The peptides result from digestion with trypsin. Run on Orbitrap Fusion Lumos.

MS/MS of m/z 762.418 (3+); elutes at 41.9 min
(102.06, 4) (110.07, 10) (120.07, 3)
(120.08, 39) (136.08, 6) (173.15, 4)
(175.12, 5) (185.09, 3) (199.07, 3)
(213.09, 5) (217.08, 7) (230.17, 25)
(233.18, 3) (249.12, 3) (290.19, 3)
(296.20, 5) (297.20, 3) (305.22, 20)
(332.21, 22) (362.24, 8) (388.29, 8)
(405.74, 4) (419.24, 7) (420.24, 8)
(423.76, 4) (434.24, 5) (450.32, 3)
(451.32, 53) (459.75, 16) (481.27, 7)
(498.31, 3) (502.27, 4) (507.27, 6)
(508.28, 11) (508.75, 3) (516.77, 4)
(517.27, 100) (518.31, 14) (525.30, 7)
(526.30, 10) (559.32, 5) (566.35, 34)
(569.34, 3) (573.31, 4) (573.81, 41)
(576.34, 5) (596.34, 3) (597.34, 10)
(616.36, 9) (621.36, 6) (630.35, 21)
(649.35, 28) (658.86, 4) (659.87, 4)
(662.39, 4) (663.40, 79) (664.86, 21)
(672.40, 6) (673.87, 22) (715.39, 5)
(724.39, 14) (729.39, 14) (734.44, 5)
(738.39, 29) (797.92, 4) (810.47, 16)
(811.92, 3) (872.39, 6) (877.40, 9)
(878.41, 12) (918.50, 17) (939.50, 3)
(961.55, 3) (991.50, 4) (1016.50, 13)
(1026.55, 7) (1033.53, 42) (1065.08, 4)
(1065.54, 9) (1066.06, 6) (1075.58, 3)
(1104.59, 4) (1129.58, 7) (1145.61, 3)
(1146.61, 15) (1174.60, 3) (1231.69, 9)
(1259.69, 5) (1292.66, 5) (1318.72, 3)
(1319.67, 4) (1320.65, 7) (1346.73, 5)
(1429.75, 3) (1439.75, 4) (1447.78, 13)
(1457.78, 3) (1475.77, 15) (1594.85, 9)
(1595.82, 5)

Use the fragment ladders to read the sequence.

The uncharged mass of the precursor at m/z 762.418 (3+) is 2284.232 Da.

y ladder from the C-terminus, baseline water + proton = 19.018:
y1 451.32: +432.30 = K(+304.21)
y2 566.35: +115.03 = D
y3 663.40: +97.05 = P
y4 810.47: +147.07 = F
y5 939.50: +129.03 = E
y6 1026.55: +87.05 = S
From the last y ion to the intact peptide (MH+): 1258.69 = a gap (residues unknown)

Beginning at a proton (1.007), read the b ions from the N-terminus:
b1 420.24: +419.23 = D with the terminal +304.21
b2 576.34: +156.10 = R
b ion 918.50: +342.16 = a gap (residues unknown)
b ion 1033.53: +115.03 = D
b ion 1146.61: +113.08 = L/I
b ion 1259.69: +113.08 = L/I
b ion 1346.73: +87.04 = S
b ion 1475.77: +129.04 = E

So far the sequence reads [TMTpro]-DR[gap 342.16]DLLSEFPDK[TMTpro], with masses in place of the unread parts. L = Leu or Ile.

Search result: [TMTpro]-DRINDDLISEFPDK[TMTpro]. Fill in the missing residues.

IND weighs 342.154, for the gap of 342.16.
The whole peptide comes to 2284.220 Da, against 2284.232 measured.

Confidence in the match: 99%
Fragment annotation: 102.06 imm. E, 120.08 imm. F, 185.09 PD-CO internal, 199.07 SE-H2O internal, 213.09 PD internal, 217.08 SE internal, 305.22 tag ion, 332.21 y3^2, 405.74 y4^2, 420.24 b1, 451.32 y1, 459.75 b5^2, 508.75 b6-NH3^2, 517.27 b6^2, 559.32 b2-NH3, 566.35 y2, 573.81 b7^2, 576.34 b2, 621.36 b8-H2O^2, 630.35 b8^2, 663.40 y3, 664.86 b9-H2O^2, 672.40 b3-NH3, 673.87 b9^2, 729.39 b10-H2O^2, 738.39 b10^2, 810.47 y4, 811.92 b11^2, 918.50 b5, 939.50 y5, 1016.50 b6-NH3, 1026.55 y6, 1033.53 b6, 1129.58 b7-NH3, 1146.61 b7, 1231.69 a8, 1259.69 b8, 1346.73 b9, 1447.78 a10, 1457.78 b10-H2O, 1475.77 b10